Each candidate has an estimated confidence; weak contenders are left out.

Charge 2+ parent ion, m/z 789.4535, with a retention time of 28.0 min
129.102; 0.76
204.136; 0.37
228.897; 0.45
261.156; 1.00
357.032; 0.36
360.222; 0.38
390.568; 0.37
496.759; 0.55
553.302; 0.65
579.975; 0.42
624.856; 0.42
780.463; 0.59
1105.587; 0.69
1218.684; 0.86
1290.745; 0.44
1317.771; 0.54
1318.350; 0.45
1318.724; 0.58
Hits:
1) ERPQPGDVILLVGGK | probable
Molecular formula: C70H120N20O21 | Calculated mass: 1576.8937 Da | Error: -0.8 ppm | Explained intensity: 65% | Bond coverage: 5 of 14 | Organism: Eubacterium maltosivorans | Measured neutral mass: 1576.892 Da | Stretches of unproven order: E1-I9, G14-K15
Peak labels:
- y3, 261.156
- b11, 1218.684
- y1-H2O, 129.102
- b10, 1105.587
- b10(2+), 553.302
- p-H2O(2+), 780.463
- b9(2+), 496.759
- b12, 1317.771
- y4, 360.222
- y2, 204.136

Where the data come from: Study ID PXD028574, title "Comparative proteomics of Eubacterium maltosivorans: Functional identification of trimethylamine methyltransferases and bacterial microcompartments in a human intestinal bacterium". The sample derives from Eubacterium maltosivorans. Experimental condition: material: cells; medium: basal medium with 2.5 g/L peptone and 2.5 g/L yeast extract; time: late exponential phase. The proteins underwent trypsin digestion. The mass spectrometer used was Orbitrap Exploris 480, with HCD as the fragmentation method.